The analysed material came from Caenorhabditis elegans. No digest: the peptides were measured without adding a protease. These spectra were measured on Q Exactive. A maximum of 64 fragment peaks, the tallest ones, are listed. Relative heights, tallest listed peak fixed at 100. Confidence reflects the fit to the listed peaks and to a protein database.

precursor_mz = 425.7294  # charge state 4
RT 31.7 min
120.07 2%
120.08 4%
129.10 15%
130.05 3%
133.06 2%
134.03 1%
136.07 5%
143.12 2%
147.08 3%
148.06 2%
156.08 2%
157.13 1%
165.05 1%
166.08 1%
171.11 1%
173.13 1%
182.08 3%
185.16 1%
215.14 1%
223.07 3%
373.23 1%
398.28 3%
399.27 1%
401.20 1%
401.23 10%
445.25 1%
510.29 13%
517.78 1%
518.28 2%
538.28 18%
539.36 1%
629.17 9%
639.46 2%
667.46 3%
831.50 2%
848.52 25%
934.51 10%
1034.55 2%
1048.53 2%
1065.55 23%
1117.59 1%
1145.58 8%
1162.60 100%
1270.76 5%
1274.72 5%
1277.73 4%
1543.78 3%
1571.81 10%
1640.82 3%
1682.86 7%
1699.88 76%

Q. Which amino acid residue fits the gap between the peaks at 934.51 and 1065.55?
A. Here the gap is 131.04, a match for methionine (M) with its residue mass of 131.04.

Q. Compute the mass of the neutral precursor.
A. Neutral mass = 4 × (m/z − 1.00728) = 1698.888 Da.

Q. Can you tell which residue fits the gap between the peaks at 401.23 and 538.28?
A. The observed gap, 137.05, agrees with the residue mass of histidine (H), 137.06.

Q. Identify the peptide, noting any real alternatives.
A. RPFHPMAYRQRLQ (prob. 99%)

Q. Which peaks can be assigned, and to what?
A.
120.08 → imm(F)
130.05 → y1-NH3
136.07 → imm(Y)
147.08 → y1
373.23 → a3
401.23 → b3
510.29 → a4
538.28 → b4
934.51 → y7
1048.53 → y8-NH3
1065.55 → y8
1145.58 → y9-NH3
1162.60 → y9
1543.78 → y12
1699.88 → prec

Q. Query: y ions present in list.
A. y1, y7, y8, y9 and y12.

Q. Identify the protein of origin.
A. Neuropeptide-Like Protein (nssp-19, Q45EL2), residues 56 to 68.